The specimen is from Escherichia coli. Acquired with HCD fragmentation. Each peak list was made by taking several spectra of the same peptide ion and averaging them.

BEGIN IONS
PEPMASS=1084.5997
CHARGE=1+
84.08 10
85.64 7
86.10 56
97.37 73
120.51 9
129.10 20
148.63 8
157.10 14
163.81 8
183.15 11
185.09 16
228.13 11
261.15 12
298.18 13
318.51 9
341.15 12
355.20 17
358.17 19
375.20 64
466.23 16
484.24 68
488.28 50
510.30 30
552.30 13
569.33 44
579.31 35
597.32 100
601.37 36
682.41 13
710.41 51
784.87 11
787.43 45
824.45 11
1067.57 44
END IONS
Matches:
1. SPIGELINNK	0.99
Modifications: none
Elemental formula: C47H81N13O16
Monoisotopic mass: 1083.5924 Da
Matched intensity: 81%
Bond coverage: 7 of 9
Protein match: Ribosomal protein uL3 glutamine methyltransferase (prmB, P39199)
Location: 115-124
Stretches of unproven order: S1-P2, N9-K10
Ions assigned:
597.32,b6
484.24,b5
375.20,y3
86.10,L/I immonium
710.41,b7
488.28,y4
787.43,y7
569.33,a6
1067.57,precursor-NH3
601.37,y5
579.31,b6-H2O
510.30,internal-PIGEL
129.10,y1-H2O
355.20,b4
185.09,b2
466.23,b5-H2O
157.10,a2
298.18,b3
682.41,a7
261.15,y2
824.45,b8
228.13,internal-IN
84.08,K-NH3 immonium